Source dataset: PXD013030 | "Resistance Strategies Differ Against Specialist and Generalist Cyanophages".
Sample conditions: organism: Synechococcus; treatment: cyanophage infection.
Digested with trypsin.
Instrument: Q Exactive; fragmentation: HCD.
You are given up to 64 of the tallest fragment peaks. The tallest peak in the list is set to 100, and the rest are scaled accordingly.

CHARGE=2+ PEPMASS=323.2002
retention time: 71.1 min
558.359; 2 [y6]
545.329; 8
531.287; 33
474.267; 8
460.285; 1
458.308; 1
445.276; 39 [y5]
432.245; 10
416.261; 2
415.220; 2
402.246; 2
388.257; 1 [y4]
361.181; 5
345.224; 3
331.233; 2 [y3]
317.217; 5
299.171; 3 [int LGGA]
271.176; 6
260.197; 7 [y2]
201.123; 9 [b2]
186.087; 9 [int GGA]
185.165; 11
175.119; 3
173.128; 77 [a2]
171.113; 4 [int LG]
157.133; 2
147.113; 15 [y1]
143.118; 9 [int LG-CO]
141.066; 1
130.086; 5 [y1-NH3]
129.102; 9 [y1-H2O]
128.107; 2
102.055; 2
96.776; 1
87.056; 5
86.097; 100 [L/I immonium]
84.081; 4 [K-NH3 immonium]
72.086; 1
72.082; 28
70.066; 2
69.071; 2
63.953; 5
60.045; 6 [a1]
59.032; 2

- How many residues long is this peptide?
  Residues: 7.

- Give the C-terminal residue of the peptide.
  Lysine [K].

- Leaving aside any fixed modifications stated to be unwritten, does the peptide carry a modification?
  The answer is no.

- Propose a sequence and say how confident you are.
  SLGGALK
ID confidence: 99%

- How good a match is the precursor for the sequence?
  Expected m/z 323.2001; deviation +0.2 ppm.

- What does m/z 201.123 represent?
  The peak at m/z 201.123 comes from b2, that is, the first 2 residues (SL), charge 1+.